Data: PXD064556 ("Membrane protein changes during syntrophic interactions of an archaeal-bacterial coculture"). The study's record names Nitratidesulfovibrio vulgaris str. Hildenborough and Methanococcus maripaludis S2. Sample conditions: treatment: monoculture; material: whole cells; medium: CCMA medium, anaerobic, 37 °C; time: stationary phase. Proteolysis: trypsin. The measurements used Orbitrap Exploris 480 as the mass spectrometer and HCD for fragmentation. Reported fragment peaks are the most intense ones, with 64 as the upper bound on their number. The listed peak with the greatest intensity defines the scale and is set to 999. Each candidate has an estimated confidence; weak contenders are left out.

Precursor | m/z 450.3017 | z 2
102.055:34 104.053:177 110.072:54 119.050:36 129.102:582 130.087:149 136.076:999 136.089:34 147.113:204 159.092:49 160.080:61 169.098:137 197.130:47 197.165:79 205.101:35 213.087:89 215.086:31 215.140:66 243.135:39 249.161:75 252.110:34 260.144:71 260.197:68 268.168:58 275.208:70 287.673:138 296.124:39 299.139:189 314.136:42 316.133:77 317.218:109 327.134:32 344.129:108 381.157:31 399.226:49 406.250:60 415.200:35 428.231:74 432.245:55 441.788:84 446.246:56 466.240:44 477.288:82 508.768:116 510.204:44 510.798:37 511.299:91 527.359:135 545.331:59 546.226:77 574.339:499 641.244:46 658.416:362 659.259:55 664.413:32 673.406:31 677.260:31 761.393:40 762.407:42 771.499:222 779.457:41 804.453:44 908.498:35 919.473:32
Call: KILIDGLK
Chance of being right: 0.99
PTMs: none
Precursor error: +4.1 ppm
Matched intensity: 28%
From protein: Small ribosomal subunit protein eS4 (rps4e, P62428)
Position in protein: 70-77
Specificity: one end was not made by the enzyme
Residues the ladder does not order: none
Peaks accounted for: y1-H2O = 129.10, y1-NH3 = 130.09, y1 = 147.11, y2 = 260.20, y3 = 317.22, y4 = 432.25, precursor-NH3++ = 441.79, y5 = 545.33, y6 = 658.42, y7 = 771.50